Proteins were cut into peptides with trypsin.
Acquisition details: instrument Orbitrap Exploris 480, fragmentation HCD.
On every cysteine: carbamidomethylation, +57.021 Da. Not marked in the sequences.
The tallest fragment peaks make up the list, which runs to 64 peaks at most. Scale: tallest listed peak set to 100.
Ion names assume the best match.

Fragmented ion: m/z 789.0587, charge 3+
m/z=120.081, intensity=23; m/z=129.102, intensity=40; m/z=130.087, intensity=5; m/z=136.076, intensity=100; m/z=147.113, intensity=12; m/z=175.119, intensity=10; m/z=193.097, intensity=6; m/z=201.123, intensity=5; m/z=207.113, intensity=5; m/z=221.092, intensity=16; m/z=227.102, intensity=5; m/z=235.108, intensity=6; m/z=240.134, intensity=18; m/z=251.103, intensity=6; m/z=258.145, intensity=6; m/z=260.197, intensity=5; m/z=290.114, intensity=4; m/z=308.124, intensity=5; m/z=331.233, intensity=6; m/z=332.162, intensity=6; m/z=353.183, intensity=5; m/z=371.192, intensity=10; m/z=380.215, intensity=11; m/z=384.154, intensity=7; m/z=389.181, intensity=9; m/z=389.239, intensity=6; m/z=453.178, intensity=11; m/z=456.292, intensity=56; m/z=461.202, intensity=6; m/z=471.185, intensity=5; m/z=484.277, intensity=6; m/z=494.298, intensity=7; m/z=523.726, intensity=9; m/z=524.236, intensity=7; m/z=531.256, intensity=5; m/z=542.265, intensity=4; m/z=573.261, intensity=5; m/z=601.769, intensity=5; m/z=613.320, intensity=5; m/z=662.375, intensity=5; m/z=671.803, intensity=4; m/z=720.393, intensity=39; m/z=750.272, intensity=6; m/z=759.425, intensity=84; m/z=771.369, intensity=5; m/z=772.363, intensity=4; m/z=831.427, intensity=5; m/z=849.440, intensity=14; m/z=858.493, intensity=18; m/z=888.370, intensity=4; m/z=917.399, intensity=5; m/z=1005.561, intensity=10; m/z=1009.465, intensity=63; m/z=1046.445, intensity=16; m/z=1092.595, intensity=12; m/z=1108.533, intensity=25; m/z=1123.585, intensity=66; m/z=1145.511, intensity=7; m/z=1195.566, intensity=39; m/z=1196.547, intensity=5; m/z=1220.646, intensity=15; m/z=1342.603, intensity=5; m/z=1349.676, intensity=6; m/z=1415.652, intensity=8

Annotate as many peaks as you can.
y1 +K = 147.113; y3 +IE = 389.239; y6 +SSV = 662.375; y7 +P = 759.425; y7(2+) = 380.215; y8 +V = 858.493; y9 +F = 1005.561; y10 +S = 1092.595; y12 +GA = 1220.646; b2 +KE = 258.145; b8 = 917.399; b9 +E = 1046.445; b9(2+) = 523.726; b10 +V = 1145.511; b10(2+) = 573.261; b11(2+) +G = 601.769; y1-H2O = 129.102; y1-NH3 = 130.087; b2-H2O = 240.134; b5-NH3 = 524.236; b13-H2O = 1342.603; b13-H2O(2+) = 671.803; VPSS internal = 371.192; PSSVI internal = 484.277; PSSVIE internal = 613.320; immonium F = 120.081

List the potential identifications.
KEPGEM[Oxidation]TQEVGASFVPSSVIEK (98%)